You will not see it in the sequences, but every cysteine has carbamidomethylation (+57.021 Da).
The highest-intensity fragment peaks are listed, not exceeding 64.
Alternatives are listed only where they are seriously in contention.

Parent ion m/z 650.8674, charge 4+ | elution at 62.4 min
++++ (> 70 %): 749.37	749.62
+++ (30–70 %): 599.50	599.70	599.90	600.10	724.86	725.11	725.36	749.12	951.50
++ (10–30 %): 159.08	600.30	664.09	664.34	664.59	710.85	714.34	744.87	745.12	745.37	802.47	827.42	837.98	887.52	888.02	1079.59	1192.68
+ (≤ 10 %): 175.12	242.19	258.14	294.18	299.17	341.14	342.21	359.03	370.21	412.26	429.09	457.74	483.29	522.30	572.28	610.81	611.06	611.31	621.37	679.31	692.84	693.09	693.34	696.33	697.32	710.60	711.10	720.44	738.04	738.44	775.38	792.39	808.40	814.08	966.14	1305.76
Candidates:
1) EGKVDNALVAGAGLILKPTMSLQFK, probability 0.90
Modified residues: none
Share of listed intensity explained: 20%
Cleavages seen: 10 of 24
Measured neutral mass: 2599.440 Da
Matched peaks: 159.08 a2, 294.18 y2, 696.33 b7-H2O, 714.34 b7, 738.44 y13^2, 802.47 y15^2, 827.42 b8, 837.98 y16^2, 887.52 y17^2, 888.02 y17^2 13C, 951.50 y8, 1079.59 y9, 1192.68 y10, 1305.76 y11

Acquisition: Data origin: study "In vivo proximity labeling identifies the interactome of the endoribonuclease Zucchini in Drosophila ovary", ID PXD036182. Taxonomy: Drosophila melanogaster. Experimental condition: material: ovary; genotype: transgenic Zucchini-TurboID; treatment: bait: Zucchini-TurboID; extract: streptavidin-enriched biotinylated peptides. For digestion, trypsin was used. Acquisition: HCD on Orbitrap Eclipse.